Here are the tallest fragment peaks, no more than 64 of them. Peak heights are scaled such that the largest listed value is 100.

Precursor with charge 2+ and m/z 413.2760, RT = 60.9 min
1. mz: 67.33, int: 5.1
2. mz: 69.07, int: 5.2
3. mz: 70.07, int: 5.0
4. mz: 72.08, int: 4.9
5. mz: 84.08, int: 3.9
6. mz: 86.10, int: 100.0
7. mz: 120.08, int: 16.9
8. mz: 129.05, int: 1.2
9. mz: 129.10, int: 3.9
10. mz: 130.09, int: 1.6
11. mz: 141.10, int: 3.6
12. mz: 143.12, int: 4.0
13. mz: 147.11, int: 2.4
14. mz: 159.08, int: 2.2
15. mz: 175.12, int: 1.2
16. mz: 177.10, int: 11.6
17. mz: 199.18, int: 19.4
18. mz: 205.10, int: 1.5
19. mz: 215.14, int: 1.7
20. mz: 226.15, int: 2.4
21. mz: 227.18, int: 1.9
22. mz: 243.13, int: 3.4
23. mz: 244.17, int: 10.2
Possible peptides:
1. ILELIPK: likely, 75%
2. LLELLPK: unlikely, 5%
3. other: unlikely, 20%
Neutral mass: 824.537 Da
Fragment annotation for the first candidate:
ion	m/z
immonium P	70.07
immonium K-NH3	84.08
immonium L/I	86.10
y1-H2O	129.10
y1-NH3	130.09
y1	147.11
a2	199.18
internal LE-CO	215.14
y2-H2O	226.15
b2	227.18
internal LE	243.13
y2	244.17

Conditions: Sample: Priestia megaterium NBRC 15308 = ATCC 14581. Recorded for this sample: strain: NBRC 15308 (ATCC 14581). Peptides were produced with trypsin as the protease. Instrument: Q Exactive.